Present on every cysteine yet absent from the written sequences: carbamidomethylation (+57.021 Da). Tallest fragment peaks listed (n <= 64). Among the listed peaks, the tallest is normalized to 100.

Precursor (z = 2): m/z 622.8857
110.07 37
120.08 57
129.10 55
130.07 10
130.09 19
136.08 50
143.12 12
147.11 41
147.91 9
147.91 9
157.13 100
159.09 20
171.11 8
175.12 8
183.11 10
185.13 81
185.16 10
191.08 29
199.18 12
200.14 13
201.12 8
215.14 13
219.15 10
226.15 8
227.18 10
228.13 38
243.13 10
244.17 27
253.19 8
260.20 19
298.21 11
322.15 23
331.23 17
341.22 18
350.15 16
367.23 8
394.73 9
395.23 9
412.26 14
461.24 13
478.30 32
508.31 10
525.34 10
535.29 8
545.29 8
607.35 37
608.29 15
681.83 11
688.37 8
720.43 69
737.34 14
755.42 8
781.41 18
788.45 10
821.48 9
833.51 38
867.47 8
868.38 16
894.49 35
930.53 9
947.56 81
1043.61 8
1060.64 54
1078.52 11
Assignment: ALLNLLEFALK
ID confidence: 99%
Chemical formula: C60H101N13O15
Mass error: +2.3 ppm
Share of listed intensity explained: 64%
Backbone bonds with an ion: 9 of 10
From protein: Replication-associated recombination protein A (SMUL_0120, A0AA86DWZ3)
Protein positions: 189-199
Protein's organism: Sulfurospirillum multivorans
Ion assignments: 120.08 is immonium F | 129.10 is y1-H2O+ | 130.09 is y1-NH3+ | 147.11 is y1+ | 157.13 is a2+ | 185.13 is b2+ | 199.18 is internal-LL-CO | 200.14 is internal-LN-CO | 215.14 is internal-LE-CO | 227.18 is internal-LL | 228.13 is internal-LN | 243.13 is internal-LE | 260.20 is y2+ | 298.21 is b3+ | 331.23 is y3+ | 341.22 is internal-LLN | 395.23 is b4-NH3+ | 412.26 is b4+ | 461.24 is internal-LEFA | 478.30 is y4+ | 508.31 is b5-NH3+ | 525.34 is b5+ | 607.35 is y5+ | 720.43 is y6+ | 833.51 is y7+ | 930.53 is y8-NH3+ | 947.56 is y8+ | 1043.61 is y9-NH3+ | 1060.64 is y9+

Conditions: Organisms in this study: Sulfurospirillum multivorans and Sulfurospirillum cavolei NBRC 109482. Sample details: material: cells; extract: crude extract, short SDS gel cleanup. Cleaved with trypsin. Spectra were recorded on Orbitrap Fusion using HCD fragmentation.